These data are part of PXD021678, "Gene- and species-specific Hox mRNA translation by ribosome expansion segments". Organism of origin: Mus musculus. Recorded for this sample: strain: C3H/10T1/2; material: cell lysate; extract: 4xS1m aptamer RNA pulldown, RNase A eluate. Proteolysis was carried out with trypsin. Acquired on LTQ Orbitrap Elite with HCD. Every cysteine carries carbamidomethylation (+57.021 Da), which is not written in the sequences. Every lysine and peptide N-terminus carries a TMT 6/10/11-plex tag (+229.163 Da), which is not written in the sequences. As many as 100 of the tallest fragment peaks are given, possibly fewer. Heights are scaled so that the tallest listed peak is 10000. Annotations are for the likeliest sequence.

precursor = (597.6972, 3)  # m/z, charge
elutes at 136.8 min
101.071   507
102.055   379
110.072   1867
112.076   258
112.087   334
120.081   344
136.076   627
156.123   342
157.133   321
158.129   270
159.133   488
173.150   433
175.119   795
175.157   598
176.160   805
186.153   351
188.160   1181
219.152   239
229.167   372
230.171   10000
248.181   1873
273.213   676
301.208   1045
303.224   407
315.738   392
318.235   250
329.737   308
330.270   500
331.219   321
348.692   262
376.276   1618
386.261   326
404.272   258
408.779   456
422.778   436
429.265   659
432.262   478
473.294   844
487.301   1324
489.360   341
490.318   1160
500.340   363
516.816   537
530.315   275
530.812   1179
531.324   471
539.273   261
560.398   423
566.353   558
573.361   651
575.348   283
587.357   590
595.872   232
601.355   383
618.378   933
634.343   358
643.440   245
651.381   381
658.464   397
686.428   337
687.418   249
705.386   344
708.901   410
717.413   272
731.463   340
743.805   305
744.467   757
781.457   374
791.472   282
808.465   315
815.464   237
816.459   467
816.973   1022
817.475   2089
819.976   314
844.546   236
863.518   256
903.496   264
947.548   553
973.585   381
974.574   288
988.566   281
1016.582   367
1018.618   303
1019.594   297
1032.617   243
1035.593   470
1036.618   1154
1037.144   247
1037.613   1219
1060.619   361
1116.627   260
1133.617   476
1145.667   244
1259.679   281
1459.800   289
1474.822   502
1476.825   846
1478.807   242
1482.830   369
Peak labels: 376.276 (y1) | 490.318 (y2) | 618.378 (y3) | 731.463 (y4) | 947.548 (y6) | 1133.617 (y7) | 301.208 (b1) | 658.464 (b2) | 329.737 (b2 2+) | 844.546 (b3) | 422.778 (b3 2+) | 973.585 (b4) | 487.301 (b4 2+) | 1060.619 (b5) | 530.812 (b5 2+) | 587.357 (b6 2+) | 651.381 (b7 2+) | 473.294 (y2-NH3) | 601.355 (y3-NH3) | 273.213 (a1) | 101.071 (imm(Q)) | 102.055 (imm(E)) | 230.171 (cleaved tag)
Assignment: AKWESLQNK (99%)
Mods: only the fixed ones | Formula: C73[13C]12H138N17[15N]3O21 | Precursor error: +2.2 ppm | Backbone bonds with an ion: 8 of 8 | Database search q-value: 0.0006 | Measured neutral mass: 1790.070 Da | Order taken from the database: none